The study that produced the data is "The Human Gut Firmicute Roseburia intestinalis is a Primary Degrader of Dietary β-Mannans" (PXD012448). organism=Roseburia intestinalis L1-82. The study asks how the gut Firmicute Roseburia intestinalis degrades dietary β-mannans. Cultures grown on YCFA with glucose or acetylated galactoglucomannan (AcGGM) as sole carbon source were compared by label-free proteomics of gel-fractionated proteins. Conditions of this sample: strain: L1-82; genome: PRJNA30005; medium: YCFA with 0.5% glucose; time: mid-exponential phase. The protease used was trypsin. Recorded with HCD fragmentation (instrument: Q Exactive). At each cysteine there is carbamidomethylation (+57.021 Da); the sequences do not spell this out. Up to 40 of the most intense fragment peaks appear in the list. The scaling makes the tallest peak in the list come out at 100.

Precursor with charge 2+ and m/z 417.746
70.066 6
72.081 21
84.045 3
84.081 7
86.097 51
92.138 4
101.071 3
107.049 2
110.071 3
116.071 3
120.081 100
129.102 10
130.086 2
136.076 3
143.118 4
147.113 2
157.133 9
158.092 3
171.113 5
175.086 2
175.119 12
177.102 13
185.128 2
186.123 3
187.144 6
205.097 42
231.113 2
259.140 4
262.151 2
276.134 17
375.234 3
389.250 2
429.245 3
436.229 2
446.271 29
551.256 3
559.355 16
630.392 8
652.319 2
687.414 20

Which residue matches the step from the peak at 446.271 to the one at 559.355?
A gap of 113.084 fits leucine or isoleucine (L/I), residue mass 113.084.

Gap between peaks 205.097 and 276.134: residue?
The distance between the peaks is 71.037, which fits the residue mass of alanine (A), 71.037.

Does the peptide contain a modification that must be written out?
No, none to report.

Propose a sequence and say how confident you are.
  FGALGLTR - 0.99

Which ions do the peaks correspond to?
imm L/I: 86.097
imm F: 120.081
internal LG-28: 143.118
internal AL-28: 157.133
y1-17: 158.092
internal LG: 171.113
y1: 175.119
a2: 177.102
internal AL: 185.128
b2: 205.097
y2-17: 259.140
b3: 276.134
y3: 389.250
y4-17: 429.245
y4: 446.271
y5: 559.355
y6: 630.392
y7: 687.414